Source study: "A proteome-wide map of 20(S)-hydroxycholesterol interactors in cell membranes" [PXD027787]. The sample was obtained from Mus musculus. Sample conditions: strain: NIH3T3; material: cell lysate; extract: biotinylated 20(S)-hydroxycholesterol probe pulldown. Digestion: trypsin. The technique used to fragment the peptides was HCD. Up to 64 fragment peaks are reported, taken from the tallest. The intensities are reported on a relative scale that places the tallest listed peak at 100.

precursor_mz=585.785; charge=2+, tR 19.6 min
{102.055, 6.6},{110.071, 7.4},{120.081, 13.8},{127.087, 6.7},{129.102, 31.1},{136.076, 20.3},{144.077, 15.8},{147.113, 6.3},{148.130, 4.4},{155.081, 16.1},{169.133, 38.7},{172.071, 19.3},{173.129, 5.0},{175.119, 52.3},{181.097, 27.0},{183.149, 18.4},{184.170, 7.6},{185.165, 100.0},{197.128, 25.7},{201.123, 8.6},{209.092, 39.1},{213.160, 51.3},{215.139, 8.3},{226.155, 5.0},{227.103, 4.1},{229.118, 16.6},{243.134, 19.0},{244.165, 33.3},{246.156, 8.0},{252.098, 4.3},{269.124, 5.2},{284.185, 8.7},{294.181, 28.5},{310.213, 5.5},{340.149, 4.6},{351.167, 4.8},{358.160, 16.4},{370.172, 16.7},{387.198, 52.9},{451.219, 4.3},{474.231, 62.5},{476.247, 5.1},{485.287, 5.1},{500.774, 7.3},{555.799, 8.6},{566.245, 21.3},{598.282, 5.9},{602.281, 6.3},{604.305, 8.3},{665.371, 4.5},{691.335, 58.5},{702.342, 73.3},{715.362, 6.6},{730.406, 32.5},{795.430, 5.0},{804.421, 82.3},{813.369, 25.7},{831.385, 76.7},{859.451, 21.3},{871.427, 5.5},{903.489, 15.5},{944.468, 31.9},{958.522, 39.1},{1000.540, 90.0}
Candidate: EPIEDLSPDR [high]
Matched intensity: 33% | Bonds covered: 6 of 9 | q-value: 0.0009 | From protein: Endoplasmic reticulum transmembrane helix translocase (Atp13a1, Q9EPE9) | Location: 359-368 | Taxon: Mus musculus | Precursor neutral mass: 1169.555 Da | Stretches of unproven order: E1-P2, D5-L6, P8-D9
Assignments: y7+ 831.385 | y6+ 702.342 | y4+ 474.231 | y3+ 387.198 | y1+ 175.119 | b2-H2O+ 209.092 | y8+ 944.468 | y7-H2O+ 813.369 | b5-H2O+ 566.245 | y3-NH3+ 370.172 | internal IED 358.160 | a1+ 102.055 | internal IED-H2O 340.149 | b4-H2O+ 451.219 | b2+ 227.103